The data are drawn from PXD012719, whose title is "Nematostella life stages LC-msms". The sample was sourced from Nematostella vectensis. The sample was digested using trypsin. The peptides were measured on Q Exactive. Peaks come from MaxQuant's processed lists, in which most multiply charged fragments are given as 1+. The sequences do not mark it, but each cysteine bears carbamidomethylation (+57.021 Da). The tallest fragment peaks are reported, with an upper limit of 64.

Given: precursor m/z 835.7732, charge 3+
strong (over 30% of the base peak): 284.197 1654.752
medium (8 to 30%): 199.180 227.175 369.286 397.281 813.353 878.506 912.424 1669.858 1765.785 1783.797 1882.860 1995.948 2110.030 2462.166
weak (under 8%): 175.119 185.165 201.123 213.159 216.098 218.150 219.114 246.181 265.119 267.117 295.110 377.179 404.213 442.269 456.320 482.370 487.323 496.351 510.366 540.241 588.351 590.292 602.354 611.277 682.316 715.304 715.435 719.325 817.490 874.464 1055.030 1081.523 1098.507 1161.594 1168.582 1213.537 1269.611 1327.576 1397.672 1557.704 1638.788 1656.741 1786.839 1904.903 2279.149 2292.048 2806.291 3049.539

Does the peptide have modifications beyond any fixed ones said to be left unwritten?
None to report.

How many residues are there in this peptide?
The peptide has 23 residues.

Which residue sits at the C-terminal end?
Lysine [K].

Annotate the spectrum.
218.150	y2 +AK
404.213	y4 +GE
590.292	y5 +W
719.325	y6 +E
1081.523	y9 +SFK
1269.611	y11 +TS
1397.672	y13 +GA
1557.704	y14 +C
1654.752	y15 +P
1783.797	y16 +E
1882.860	y17 +V
1995.948	y18 +L
1055.030	y19 2+ +I
2279.149	y21 +GL
227.175	b2 +IL
284.197	b3 +G
397.281	b4 +L
510.366	b5 +I
201.123	y2-NH3
1765.785	y16-H2O
199.180	a2
369.286	a4
482.370	a5
185.165	internal LV-CO
213.159	internal LV

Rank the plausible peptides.
ILGLILVEPCGATSSFKEWGEAK, probability 99%

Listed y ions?
y2, y4, y5, y6, y9, y11, y13, y14, y15, y16, y17, y18, y19 and y21.